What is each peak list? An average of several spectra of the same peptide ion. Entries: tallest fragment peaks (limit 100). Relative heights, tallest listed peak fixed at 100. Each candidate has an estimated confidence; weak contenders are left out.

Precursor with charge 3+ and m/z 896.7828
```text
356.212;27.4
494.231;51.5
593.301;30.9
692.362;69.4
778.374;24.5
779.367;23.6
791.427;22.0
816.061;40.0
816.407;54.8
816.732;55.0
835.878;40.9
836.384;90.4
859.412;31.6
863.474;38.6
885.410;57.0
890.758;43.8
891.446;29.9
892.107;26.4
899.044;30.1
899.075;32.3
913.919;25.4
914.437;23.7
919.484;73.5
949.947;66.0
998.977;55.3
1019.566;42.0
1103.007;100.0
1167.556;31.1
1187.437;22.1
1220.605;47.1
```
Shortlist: {"IELKPGLYMEHDEDVGAVVVGFDR": "90%"}
Molecular formula: C120H186N30O38S | Residues whose order the peaks leave open: I1-E2, P5-E13, G21-R24
Assignments:
b3+	356.212
y4+	494.231
y5+	593.301
y6+	692.362
b13++	778.374
y7+	791.427
y22+++	816.061
y22+++ 13C	816.407
y22+++ 13C2	816.732
b14++	835.878
b15++	885.410
parent-H2O+++	890.758
b16++	913.919
y9+	919.484
b18++	998.977
y20++	1103.007

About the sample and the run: The sample derives from Zea mays. The peptide ions were fragmented by CID.